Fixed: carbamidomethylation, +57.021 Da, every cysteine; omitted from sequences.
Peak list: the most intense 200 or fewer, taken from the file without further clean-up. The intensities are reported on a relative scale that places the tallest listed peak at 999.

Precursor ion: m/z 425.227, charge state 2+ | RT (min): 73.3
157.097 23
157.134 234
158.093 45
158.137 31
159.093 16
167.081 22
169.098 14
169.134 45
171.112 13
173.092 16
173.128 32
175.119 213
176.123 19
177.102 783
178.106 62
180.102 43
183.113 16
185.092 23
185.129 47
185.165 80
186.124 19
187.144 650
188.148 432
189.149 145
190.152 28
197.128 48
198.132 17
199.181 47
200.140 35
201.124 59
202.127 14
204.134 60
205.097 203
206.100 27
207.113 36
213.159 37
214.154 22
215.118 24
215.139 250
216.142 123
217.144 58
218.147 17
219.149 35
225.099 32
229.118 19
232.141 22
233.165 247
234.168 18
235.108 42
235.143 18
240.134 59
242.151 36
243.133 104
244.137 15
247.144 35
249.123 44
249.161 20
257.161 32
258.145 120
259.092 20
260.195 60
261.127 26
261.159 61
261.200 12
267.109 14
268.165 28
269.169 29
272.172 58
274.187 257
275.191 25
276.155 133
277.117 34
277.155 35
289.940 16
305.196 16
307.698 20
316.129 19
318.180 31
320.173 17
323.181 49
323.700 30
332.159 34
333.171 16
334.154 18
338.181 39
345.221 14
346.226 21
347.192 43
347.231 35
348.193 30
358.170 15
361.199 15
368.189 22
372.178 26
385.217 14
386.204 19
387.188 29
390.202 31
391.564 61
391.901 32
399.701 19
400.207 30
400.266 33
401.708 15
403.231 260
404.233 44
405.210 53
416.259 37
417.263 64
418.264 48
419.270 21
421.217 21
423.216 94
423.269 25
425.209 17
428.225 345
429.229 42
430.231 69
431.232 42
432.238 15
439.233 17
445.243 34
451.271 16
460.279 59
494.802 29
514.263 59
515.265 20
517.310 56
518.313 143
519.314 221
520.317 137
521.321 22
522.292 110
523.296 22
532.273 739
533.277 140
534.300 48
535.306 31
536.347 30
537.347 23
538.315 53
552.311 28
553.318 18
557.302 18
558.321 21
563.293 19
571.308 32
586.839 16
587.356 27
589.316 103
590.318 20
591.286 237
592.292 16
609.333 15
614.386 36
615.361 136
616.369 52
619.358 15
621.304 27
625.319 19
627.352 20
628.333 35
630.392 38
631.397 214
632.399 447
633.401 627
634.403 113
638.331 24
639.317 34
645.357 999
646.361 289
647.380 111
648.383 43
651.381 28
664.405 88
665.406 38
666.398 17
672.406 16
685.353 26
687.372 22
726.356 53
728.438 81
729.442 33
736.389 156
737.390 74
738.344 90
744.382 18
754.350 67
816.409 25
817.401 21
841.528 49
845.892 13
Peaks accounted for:
175.119,y1 +R
274.187,y2 +V
403.231,y3 +E
532.273,y4 +E
645.357,y5 +L
323.181,y5++
205.097,b2 +GF
318.180,b3 +L
158.093,y1-NH3
257.161,y2-NH3
385.217,y3-H2O
386.204,y3-NH3
514.263,y4-H2O
627.352,y5-H2O
628.333,y5-NH3
177.102,a2
372.178,internal LEE
390.202,internal FLE
176.123,y1 13C
178.106,a2 13C
206.100,b2 13C
275.191,y2 13C
404.233,y3 13C
515.265,y4-H2O 13C
533.277,y4 13C
646.361,y5 13C
Proposed peptides:
- GFLEEVR (confidence 99%)
Explained intensity: 30%
Backbone bonds with an ion: 5 of 6
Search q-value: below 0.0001
Precursor neutral mass: 848.439 Da

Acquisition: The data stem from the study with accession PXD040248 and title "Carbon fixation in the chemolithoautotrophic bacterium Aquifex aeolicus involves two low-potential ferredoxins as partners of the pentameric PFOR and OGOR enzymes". The origin of the sample is Aquifex aeolicus. The digest was prepared with trypsin. Note that the data were acquired on Q Exactive with HCD fragmentation.